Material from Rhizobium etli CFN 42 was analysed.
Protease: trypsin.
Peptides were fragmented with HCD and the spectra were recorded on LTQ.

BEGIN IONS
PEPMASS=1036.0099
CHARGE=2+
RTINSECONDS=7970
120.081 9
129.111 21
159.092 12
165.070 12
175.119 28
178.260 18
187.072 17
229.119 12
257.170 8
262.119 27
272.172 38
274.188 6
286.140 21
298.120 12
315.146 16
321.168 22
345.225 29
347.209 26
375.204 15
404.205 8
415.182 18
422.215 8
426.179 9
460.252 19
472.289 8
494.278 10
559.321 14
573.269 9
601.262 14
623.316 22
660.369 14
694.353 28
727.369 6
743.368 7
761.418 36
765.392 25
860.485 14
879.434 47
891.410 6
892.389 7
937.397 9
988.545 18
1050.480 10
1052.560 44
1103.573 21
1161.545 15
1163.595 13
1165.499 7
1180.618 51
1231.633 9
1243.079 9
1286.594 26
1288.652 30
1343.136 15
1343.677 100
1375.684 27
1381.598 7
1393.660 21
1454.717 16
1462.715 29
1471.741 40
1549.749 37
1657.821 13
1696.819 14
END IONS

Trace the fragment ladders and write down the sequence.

The 2+ precursor ion, m/z 1036.0099, has neutral mass 2070.005 Da.

y ions in order from the C-terminus, measured from water plus a proton (19.018):
y1 175.119: +156.101 = R
y2 272.172: +97.053 = P
y4 472.289: +200.117 = tentatively L/I + S, or T + V, order unknown
y5 559.321: +87.032 = S
y6 660.369: +101.048 = T
y7 761.418: +101.049 = T
y8 860.485: +99.067 = V
y9 988.545: +128.060 = Q
y10 1103.573: +115.028 = D
y11 1231.633: +128.060 = Q
y12 1288.652: +57.019 = G
y13 1375.684: +87.032 = S
y14 1462.715: +87.031 = S
y15 1549.749: +87.034 = S
y16 1696.819: +147.070 = F
Step from the final y ion to the whole peptide (MH+): 374.19 = an open gap

Reading from the N-terminal end, the b series starts at a proton (1.007):
b(n) 262.119: +261.112 = tentatively F + N, order unknown
b(n) 375.204: +113.085 = L/I

These steps get as far as [gap 261.112]LFSSSGQDQVTTS[gap 200.117]PR, leaving the gaps open. Leu and Ile weigh the same, so both are written L.

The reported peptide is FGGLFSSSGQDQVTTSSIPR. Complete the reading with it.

FGG weighs 261.111, for the gap of 261.112.
SI weighs 200.116, for the gap of 200.117.
Whole peptide: calculated 2070.002 Da, measured 2070.005.

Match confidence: 0.99
Fragment ions: Imm-F 120.081, y1 175.119, b3 262.119, y2 272.172, a4 347.209, b4 375.204, y4 472.289, y5 559.321, y6 660.369, y7 761.418, y8 860.485, y9 988.545, y10 1103.573, y11 1231.633, y12 1288.652, y13 1375.684, y14 1462.715, y15 1549.749, y16 1696.819